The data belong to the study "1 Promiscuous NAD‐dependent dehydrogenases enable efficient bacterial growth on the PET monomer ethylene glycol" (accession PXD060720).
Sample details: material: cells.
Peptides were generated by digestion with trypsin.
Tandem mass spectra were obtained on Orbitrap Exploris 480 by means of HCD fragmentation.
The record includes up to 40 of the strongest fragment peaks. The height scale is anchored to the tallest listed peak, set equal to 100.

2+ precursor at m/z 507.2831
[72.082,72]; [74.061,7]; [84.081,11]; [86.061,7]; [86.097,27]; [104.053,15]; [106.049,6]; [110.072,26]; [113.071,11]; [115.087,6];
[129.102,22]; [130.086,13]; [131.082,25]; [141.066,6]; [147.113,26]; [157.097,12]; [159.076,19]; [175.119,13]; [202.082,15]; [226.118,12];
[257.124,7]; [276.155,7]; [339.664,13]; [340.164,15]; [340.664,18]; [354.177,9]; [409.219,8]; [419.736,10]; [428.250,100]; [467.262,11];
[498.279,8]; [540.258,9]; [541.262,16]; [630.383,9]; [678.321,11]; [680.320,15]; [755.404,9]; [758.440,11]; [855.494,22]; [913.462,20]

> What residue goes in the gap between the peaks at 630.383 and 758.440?
The distance between the peaks is 128.057, which fits the residue mass of glutamine (Q), 128.059.

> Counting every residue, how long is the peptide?
A total of 9 residues.

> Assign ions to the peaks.
mz,ion
74.061,imm(T)
84.081,imm(K-NH3)
86.097,imm(L/I)
129.102,y1-H2O
130.086,y1-NH3
131.082,a2
141.066,b2-H2O
147.113,y1
159.076,b2
226.118,internal PQ
257.124,internal QQ
276.155,y2
354.177,internal PQQ
419.736,y7-NH3^2+
428.250,y7^2+
467.262,internal PQQI
498.279,precursor-H2O^2+
630.383,y5
758.440,y6
855.494,y7

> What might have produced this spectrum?
GTPQQIIEK
Certainty: very high, 99%